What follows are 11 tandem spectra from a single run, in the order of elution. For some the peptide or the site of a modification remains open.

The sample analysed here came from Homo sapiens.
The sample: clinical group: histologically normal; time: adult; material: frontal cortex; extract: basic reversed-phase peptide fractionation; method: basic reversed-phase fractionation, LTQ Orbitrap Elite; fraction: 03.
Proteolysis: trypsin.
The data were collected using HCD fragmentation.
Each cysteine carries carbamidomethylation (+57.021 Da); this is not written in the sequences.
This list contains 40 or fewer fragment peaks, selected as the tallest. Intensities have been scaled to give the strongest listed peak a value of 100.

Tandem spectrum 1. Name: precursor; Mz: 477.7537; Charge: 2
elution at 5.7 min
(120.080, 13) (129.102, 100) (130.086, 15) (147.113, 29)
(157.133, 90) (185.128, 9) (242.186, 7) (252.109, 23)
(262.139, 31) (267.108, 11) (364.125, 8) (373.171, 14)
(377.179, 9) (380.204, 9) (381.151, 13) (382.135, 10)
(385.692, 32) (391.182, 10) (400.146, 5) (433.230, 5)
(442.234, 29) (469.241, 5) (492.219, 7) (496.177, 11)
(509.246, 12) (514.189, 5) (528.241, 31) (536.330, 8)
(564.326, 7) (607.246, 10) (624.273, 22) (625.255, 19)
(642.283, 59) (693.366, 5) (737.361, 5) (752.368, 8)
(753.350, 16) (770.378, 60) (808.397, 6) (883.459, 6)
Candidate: ALKNHEDK
Certainty: near certain
Other contenders: none close
Modified residues: none
Error: -0.2 ppm
Share of listed intensity explained: 94%
Fragment annotation: y1-H2O+ 129.102 | y1-NH3+ 130.086 | y1+ 147.113 | a2+ 157.133 | b2+ 185.128 | int(LK) 242.186 | int(NH) 252.109 | y2+ 262.139 | int(HE) 267.108 | int(HED-H2O) 364.125 | y3-H2O+ 373.171 | y6-NH3++ 377.179 | int(KNH) 380.204 | int(NHE) 381.151 | int(HED) 382.135 | y6++ 385.692 | y3+ 391.182 | y7-H2O++ 433.230 | y7++ 442.234 | precursor-NH3++ 469.241 | int(NHED) 496.177 | int(KNHE) 509.246 | y4+ 528.241 | a5+ 536.330 | b5+ 564.326 | y5-H2O+ 624.273 | y5-NH3+ 625.255 | y5+ 642.283 | b6+ 693.366 | y6-H2O+ 752.368 | y6-NH3+ 753.350 | y6+ 770.378 | b7+ 808.397 | y7+ 883.459

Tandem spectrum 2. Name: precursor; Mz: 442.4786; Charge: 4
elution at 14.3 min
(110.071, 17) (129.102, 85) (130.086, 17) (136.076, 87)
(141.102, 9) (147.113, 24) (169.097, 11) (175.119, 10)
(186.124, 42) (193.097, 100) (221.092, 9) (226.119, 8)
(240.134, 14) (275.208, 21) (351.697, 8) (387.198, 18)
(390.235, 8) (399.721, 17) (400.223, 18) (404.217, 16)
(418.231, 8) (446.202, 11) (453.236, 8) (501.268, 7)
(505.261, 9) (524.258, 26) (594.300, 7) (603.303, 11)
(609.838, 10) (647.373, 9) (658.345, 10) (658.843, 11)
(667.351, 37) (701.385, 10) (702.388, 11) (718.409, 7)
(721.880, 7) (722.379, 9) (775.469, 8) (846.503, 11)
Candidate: GYNVN(+0.98)DEKAKEKDKK
Certainty: very likely
Other contenders: none close
Modified residues: deamidation on N5
Error: +0.4 ppm
Share of listed intensity explained: 59%
Fragment annotation: y1-H2O+ 129.102 | y1-NH3+ 130.086 | Imm-Y 136.076 | y1+ 147.113 | a2+ 193.097 | b2+ 221.092 | y2+ 275.208 | y3+ 390.235 | int(KEKD) 501.268 | y10++ 609.838 | y5+ 647.373 | y11-H2O++ 658.345 | y11-NH3++ 658.843 | y11++ 667.351 | y6+ 775.469 | y7+ 846.503

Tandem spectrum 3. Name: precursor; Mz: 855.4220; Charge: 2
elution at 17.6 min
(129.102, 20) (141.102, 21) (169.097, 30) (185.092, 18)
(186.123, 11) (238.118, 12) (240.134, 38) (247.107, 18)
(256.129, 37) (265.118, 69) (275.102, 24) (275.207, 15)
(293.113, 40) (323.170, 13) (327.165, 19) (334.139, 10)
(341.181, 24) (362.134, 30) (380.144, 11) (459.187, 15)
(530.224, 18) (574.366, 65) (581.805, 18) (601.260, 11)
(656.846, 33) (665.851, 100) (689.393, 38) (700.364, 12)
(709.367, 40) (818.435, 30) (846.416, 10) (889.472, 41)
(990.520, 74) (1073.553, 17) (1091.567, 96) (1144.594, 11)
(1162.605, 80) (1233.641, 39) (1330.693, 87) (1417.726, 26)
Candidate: EYSPAATTAEN(+0.98)GGGKKK
Certainty: near certain
Other contenders: none close
Modified residues: deamidation on N11
Error: +1.6 ppm
Share of listed intensity explained: 97%
Fragment annotation: y1-H2O+ 129.102 | int(PA-CO) 141.102 | int(PA) 169.097 | int(SP) 185.092 | int(GK) 186.123 | int(SPA-H2O) 238.118 | int(PAA) 240.134 | int(SPA) 256.129 | a2+ 265.118 | b2-H2O+ 275.102 | y2+ 275.207 | b2+ 293.113 | int(SPAA) 327.165 | int(PAAT) 341.181 | b3-H2O+ 362.134 | b3+ 380.144 | b4-H2O+ 459.187 | b5-H2O+ 530.224 | y6+ 574.366 | y12++ 581.805 | b6-H2O+ 601.260 | y14-H2O++ 656.846 | y14++ 665.851 | y7+ 689.393 | y15-H2O++ 700.364 | y15++ 709.367 | y8+ 818.435 | precursor-H2O++ 846.416 | y9+ 889.472 | y10+ 990.520 | y11-H2O+ 1073.553 | y11+ 1091.567 | y12-H2O+ 1144.594 | y12+ 1162.605 | y13+ 1233.641 | y14+ 1330.693 | y15+ 1417.726

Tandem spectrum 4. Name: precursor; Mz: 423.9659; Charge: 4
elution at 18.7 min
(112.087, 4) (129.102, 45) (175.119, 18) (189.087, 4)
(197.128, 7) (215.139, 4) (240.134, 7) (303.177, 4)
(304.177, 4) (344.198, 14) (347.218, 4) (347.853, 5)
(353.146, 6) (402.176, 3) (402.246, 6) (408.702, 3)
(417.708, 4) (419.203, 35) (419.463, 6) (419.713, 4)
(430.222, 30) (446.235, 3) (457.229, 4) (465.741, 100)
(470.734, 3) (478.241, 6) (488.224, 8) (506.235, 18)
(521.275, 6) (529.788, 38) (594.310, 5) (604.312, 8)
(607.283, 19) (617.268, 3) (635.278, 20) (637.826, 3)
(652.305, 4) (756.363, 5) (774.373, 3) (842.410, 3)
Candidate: RFDSEKAGDREVQR
Certainty: near certain
Other contenders: none close
Modified residues: none
Error: +0.3 ppm
Share of listed intensity explained: 77%
Fragment annotation: Imm-R-NH3 112.087 | y1+ 175.119 | y2+ 303.177 | b2+ 304.177 | y5++ 344.198 | b3-NH3+ 402.176 | y3+ 402.246 | b7-H2O++ 408.702 | b7++ 417.708 | b3+ 419.203 | precursor-H2O++++ 419.463 | precursor-NH3++++ 419.713 | y7++ 430.222 | y8-NH3++ 457.229 | y8++ 465.741 | a4+ 478.241 | b4-H2O+ 488.224 | b4+ 506.235 | y9-NH3++ 521.275 | y9++ 529.788 | y10++ 594.310 | a5+ 607.283 | b5-H2O+ 617.268 | b5+ 635.278 | y11++ 637.826 | y7-NH3+ 842.410

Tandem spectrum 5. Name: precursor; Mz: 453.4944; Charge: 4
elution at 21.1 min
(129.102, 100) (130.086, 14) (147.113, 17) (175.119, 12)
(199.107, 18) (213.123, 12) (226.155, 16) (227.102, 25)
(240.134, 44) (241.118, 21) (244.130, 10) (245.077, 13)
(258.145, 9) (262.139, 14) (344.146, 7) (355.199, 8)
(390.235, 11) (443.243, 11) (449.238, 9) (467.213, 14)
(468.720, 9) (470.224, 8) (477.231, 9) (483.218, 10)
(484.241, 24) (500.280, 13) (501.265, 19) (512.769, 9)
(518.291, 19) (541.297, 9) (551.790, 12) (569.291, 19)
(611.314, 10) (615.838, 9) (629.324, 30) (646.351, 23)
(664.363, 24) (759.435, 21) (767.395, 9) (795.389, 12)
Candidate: KEPEPKDEVLQQKDK
Certainty: near certain
Other contenders: none close
Modified residues: none
Error: +0.7 ppm
Share of listed intensity explained: 88%
Fragment annotation: y1-H2O+ 129.102 | y1-NH3+ 130.086 | y1+ 147.113 | int(EP-CO) 199.107 | int(PK) 226.155 | int(EP) 227.102 | b2-H2O+ 240.134 | b2-NH3+ 241.118 | y2-H2O+ 244.130 | int(DE) 245.077 | b2+ 258.145 | y2+ 262.139 | int(DEV) 344.146 | b3+ 355.199 | y3+ 390.235 | y11+++ 443.243 | precursor-NH3++++ 449.238 | b4-NH3+ 467.213 | b8-NH3++ 468.720 | int(EPKD) 470.224 | b8++ 477.231 | b4+ 484.241 | y4-H2O+ 500.280 | y4-NH3+ 501.265 | y4+ 518.291 | y9++ 551.790 | int(PKDEV) 569.291 | y10++ 615.838 | y5-NH3+ 629.324 | y5+ 646.351 | y11++ 664.363 | y6+ 759.435

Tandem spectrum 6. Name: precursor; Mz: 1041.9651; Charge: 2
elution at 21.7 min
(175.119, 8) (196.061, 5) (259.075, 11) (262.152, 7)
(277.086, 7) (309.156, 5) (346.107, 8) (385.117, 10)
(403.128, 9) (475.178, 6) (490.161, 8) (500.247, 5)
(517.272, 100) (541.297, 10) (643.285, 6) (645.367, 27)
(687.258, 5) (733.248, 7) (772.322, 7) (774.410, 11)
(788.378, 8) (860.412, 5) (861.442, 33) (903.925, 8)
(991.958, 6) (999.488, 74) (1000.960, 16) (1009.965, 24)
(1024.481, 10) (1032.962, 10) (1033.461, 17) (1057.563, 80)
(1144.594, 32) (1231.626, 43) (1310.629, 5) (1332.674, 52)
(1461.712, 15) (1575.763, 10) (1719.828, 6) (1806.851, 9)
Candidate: EM(+15.99)SGSNETSSPVSEKPSASR
Certainty: near certain
Other contenders: none close
Modified residues: oxidation on M2
Error: -0.7 ppm
Share of listed intensity explained: 79%
Fragment annotation: y1+ 175.119 | b2-H2O+ 259.075 | y2+ 262.152 | b2+ 277.086 | b3-H2O+ 346.107 | b4-H2O+ 403.128 | b5-H2O+ 490.161 | y5-NH3+ 500.247 | y5+ 517.272 | int(PVSEK) 541.297 | y6+ 645.367 | b7-CH4SO+ 687.258 | b7-H2O+ 733.248 | y7+ 774.410 | y15++ 788.378 | y17++ 860.412 | y8+ 861.442 | y18++ 903.925 | precursor-CH4SO++ 1009.965 | precursor-H2O++ 1032.962 | precursor-NH3++ 1033.461 | y10+ 1057.563 | y11+ 1144.594 | y12+ 1231.626 | y13+ 1332.674 | y14+ 1461.712 | y15+ 1575.763 | y18+ 1806.851

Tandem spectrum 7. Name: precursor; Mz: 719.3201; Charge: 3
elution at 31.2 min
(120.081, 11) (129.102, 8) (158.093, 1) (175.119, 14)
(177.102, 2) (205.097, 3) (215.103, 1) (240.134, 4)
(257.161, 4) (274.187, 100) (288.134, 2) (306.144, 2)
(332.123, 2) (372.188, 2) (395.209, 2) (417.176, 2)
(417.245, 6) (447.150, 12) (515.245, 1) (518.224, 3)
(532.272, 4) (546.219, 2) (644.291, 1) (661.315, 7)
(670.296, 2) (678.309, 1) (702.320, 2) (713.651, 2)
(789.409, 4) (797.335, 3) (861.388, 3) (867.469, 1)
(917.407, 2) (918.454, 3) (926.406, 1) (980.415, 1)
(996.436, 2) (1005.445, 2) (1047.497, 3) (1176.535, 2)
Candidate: FGTEKCEQEEEKEDLER
Certainty: near certain
Other contenders: none close
Modified residues: only the fixed ones
Error: +0.4 ppm
Share of listed intensity explained: 35%
Fragment annotation: Imm-F 120.081 | y1-NH3+ 158.093 | y1+ 175.119 | a2+ 177.102 | b2+ 205.097 | b3-H2O+ 288.134 | b3+ 306.144 | y6++ 395.209 | b4-H2O+ 417.176 | y3+ 417.245 | y4-NH3+ 515.245 | y4+ 532.272 | y5-NH3+ 644.291 | y5+ 661.315 | y16+++ 670.296 | y6+ 789.409 | y12++ 797.335 | y13++ 861.388 | y7+ 918.454 | b8+ 980.415 | y16-NH3++ 996.436 | y8+ 1047.497 | y9+ 1176.535

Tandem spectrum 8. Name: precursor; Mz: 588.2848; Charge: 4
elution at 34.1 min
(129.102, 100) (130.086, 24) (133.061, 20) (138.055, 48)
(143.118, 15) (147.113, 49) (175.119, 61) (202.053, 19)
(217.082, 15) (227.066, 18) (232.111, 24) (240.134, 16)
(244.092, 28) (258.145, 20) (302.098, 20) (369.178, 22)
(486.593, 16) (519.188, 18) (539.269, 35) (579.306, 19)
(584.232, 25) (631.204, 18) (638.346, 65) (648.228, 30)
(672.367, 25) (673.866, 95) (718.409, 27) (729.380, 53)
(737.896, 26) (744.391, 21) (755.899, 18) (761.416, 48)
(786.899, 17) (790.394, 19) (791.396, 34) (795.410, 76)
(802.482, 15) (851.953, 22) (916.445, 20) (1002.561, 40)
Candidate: AM(+15.99)ENGEIDQASEEKKRLEEK
Certainty: very likely
Other contenders: none close
Modified residues: oxidation on M2
Error: -0.7 ppm
Share of listed intensity explained: 54%
Fragment annotation: y1-H2O+ 129.102 | y1-NH3+ 130.086 | y1+ 147.113 | int(SE) 217.082 | int(EN) 244.092 | y2-H2O+ 258.145 | b5+ 519.188 | b6-CH4SO+ 584.232 | b6-NH3+ 631.204 | y10++ 638.346 | b6+ 648.228 | y11++ 673.866 | y12-NH3++ 729.380 | y12++ 737.896 | y13-NH3++ 786.899 | y13++ 795.410 | y6+ 802.482 | y14++ 851.953

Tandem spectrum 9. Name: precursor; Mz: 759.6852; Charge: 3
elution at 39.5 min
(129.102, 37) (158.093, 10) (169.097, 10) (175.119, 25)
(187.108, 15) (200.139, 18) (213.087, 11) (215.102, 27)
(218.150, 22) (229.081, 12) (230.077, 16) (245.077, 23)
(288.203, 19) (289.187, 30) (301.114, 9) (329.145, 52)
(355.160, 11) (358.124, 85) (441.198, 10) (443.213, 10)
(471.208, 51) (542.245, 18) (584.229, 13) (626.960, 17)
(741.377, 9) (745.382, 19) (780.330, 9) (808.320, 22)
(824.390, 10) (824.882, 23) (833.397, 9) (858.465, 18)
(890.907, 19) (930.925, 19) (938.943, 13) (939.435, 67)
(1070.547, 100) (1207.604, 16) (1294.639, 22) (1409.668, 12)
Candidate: VDNAPDQQN(+0.98)SHPDLAQEEIR
Certainty: likely
Other contenders: VDNAPDQ(+0.98)QNSHPDLAQEEIR - long shot; VDNAPDQQ(+0.98)NSHPDLAQEEIR - long shot
The fragments leave the site open.
Fragment annotation for the leading candidate: y1-NH3+ 158.093 | int(AP) 169.097 | y1+ 175.119 | a2+ 187.108 | int(PD) 213.087 | b2+ 215.102 | int(DN) 230.077 | y2+ 288.203 | int(DNA) 301.114 | b3+ 329.145 | int(PDQQN(+0.98)) 584.229 | y6+ 745.382 | y14-H2O++ 824.390 | y14-NH3++ 824.882 | y14++ 833.397 | y7+ 858.465 | y15++ 890.907 | y16-NH3++ 930.925 | y16++ 939.435 | y9+ 1070.547 | y10+ 1207.604 | y11+ 1294.639 | y12+ 1409.668

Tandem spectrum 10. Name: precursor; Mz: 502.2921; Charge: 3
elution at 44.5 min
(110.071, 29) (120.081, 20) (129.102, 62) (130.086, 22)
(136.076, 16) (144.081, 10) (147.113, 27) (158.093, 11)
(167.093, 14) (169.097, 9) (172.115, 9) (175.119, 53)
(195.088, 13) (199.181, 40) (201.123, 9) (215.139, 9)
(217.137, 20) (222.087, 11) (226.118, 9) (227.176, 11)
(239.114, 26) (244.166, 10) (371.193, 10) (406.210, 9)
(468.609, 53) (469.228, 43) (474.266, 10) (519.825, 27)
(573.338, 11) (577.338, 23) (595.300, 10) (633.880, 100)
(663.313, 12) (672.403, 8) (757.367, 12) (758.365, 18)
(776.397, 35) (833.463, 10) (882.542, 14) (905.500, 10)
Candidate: THLDRPLVVELGR
Certainty: near certain
Other contenders: none close
Modified residues: none
Error: +1.5 ppm
Share of listed intensity explained: 44%
Fragment annotation: Imm-H 110.071 | y1-NH3+ 158.093 | y1+ 175.119 | b2+ 239.114 | y12+++ 468.609 | y4+ 474.266 | y9++ 519.825 | y5+ 573.338 | y10++ 577.338 | y11++ 633.880 | y6+ 672.403 | b7+ 833.463 | y8+ 882.542

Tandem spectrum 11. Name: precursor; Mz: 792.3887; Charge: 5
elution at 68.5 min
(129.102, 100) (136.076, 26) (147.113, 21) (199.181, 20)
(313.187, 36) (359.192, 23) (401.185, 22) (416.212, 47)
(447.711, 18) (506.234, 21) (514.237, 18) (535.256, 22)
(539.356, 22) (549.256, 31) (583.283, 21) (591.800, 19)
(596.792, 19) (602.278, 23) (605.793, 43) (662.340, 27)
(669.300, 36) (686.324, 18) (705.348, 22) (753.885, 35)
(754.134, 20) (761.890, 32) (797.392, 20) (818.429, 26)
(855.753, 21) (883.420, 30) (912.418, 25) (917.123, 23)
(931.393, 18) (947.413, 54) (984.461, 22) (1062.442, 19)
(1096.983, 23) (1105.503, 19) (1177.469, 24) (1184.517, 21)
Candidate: YRGEYKDNALLAQLIQDKLDAYKADDPTM(+15.99)GEGPDK
Certainty: near certain
Other contenders: none close
Modified residues: oxidation on M29
Error: -0.8 ppm
Share of listed intensity explained: 69%
Fragment annotation: y1-H2O+ 129.102 | Imm-Y 136.076 | y1+ 147.113 | int(LAQ) 313.187 | y3+ 359.192 | y4+ 416.212 | b7-H2O++ 447.711 | b4+ 506.234 | b9++ 549.256 | b10-H2O++ 596.792 | y6+ 602.278 | b10++ 605.793 | b11++ 662.340 | b5+ 669.300 | b13++ 761.890 | b6+ 797.392 | b14++ 818.429 | y9-CH4SO+ 883.420 | b7+ 912.418 | y9+ 947.413 | y10+ 1062.442 | y20-NH3++ 1096.983 | y20++ 1105.503 | y11+ 1177.469